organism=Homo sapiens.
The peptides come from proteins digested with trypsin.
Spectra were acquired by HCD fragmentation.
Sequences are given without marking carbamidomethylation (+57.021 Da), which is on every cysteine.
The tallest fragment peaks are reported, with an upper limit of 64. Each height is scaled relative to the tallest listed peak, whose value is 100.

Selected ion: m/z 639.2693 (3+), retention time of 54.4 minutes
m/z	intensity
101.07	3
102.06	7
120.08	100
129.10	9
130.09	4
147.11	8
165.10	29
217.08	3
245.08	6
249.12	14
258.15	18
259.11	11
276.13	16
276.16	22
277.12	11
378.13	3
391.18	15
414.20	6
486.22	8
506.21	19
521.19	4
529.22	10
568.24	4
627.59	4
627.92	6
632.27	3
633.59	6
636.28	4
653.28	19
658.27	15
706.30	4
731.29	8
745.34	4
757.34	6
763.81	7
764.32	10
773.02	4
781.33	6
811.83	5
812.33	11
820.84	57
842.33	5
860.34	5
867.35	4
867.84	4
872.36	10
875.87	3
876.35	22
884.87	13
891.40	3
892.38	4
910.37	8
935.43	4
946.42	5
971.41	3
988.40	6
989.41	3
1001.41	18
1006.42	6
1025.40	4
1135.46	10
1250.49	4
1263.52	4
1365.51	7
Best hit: FQNDRTEDEQFN[+0.9840]DEK
Match confidence: firm
Calculated monoisotopic mass: 1914.7868 Da; Error: -0.4 ppm; Intensity explained: 63%; Organism: Homo sapiens
Fragment ions: 101.07 [Imm-Q]; 102.06 [Imm-E]; 120.08 [Imm-F]; 129.10 [y1-H2O+]; 130.09 [y1-NH3+]; 147.11 [y1+]; 217.08 [internal ED-CO]; 245.08 [internal ED]; 258.15 [y2-H2O+]; 259.11 [b2-NH3+]; 276.13 [b2+]; 276.16 [y2+]; 378.13 [internal FN[+0.9840]D]; 391.18 [y3+]; 506.21 [y4+]; 568.24 [b9++]; 632.27 [b10++]; 633.59 [parent-NH3+++]; 653.28 [y5+]; 706.30 [y11++]; 763.81 [y12++]; 764.32 [y6-NH3+]; 781.33 [y6+]; 811.83 [b13-H2O++]; 820.84 [b13++]; 875.87 [y14-H2O++]; 884.87 [y14++]; 891.40 [b7+]; 910.37 [y7+]; 1006.42 [b8+]; 1025.40 [y8+]; 1135.46 [b9+]; 1263.52 [b10+]